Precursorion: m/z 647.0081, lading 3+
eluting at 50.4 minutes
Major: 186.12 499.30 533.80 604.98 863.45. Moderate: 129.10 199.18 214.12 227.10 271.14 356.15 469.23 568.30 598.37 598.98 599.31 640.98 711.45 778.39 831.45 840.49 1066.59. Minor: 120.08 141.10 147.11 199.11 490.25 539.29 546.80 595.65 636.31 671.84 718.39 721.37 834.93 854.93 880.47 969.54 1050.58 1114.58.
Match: [Carbamidomethyl]-GVGLNVNNPHFLIM[Oxidation]QGR - 35%
Neutral mass: 1938.002 Da
Labelled peaks: 120.08 (immonium F); 186.12 (a2); 214.12 (b2); 271.14 (b3); 671.84 (y11²⁺); 721.37 (y12²⁺); 778.39 (y13²⁺); 831.45 (y15-CH4SO²⁺); 834.93 (y14²⁺); 854.93 (y15-NH3²⁺); 863.45 (y15²⁺); 880.47 (y7); 1050.58 (y9-CH4SO); 1114.58 (y9)

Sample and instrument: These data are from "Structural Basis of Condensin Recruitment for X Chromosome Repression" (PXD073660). Biological source: Caenorhabditis elegans. Experimental condition: treatment: BS3 cross-linking; dose: 0.5 mM BS3; extract: in-gel trypsin digest of cross-linked bands. Digestion enzyme: trypsin. Spectrometer: Orbitrap Ascend.